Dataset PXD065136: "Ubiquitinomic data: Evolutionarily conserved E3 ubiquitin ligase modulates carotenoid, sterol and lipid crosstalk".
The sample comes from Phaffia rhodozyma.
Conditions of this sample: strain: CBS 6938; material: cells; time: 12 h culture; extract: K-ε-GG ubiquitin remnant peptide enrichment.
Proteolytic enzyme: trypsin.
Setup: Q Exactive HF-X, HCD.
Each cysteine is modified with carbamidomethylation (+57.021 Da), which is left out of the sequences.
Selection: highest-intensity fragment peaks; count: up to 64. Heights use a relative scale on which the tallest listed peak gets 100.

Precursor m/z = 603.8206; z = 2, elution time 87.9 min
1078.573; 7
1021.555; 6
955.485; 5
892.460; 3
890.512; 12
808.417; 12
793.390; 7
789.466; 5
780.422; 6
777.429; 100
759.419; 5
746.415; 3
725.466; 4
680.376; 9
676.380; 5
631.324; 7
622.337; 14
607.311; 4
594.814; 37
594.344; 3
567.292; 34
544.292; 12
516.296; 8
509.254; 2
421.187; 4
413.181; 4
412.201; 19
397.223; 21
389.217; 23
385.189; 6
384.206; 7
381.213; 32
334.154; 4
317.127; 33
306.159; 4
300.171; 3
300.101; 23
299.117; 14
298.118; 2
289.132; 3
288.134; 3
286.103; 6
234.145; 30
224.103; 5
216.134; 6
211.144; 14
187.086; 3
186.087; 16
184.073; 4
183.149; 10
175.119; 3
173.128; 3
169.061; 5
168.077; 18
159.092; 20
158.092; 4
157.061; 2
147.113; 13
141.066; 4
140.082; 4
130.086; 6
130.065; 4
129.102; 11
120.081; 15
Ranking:
1) QGMLPLWFSK: 99%
Modifications: none
Elemental formula: C58H87N13O13S
Monoisotopic mass: 1205.6267 Da
Bond coverage: 9 of 9
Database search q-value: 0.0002
Protein's organism: Phaffia rhodozyma
Matched peaks: 147.113 is y1, 234.145 is y2, 381.213 is y3, 567.292 is y4, 680.376 is y5, 777.429 is y6, 389.217 is y6++, 890.512 is y7, 1021.555 is y8, 1078.573 is y9, 186.087 is b2, 317.127 is b3, 129.102 is y1-H2O, 130.086 is y1-NH3, 216.134 is y2-H2O, 759.419 is y6-H2O, 168.077 is b2-H2O, 169.061 is b2-NH3, 299.117 is b3-H2O, 300.101 is b3-NH3, 412.201 is b4-H2O, 413.181 is b4-NH3, 509.254 is b5-H2O, 622.337 is b6-H2O, 808.417 is b7-H2O, 955.485 is b8-H2O, 158.092 is a2, 289.132 is a3, 594.814 is precursor-H2O++, 183.149 is internal LP-CO, 211.144 is internal LP, 300.171 is internal LW, 306.159 is internal WF-CO, 334.154 is internal WF, 397.223 is internal PLW, 421.187 is internal WFS, 544.292 is internal PLWF, 631.324 is internal PLWFS, 120.081 is F immonium, 159.092 is W immonium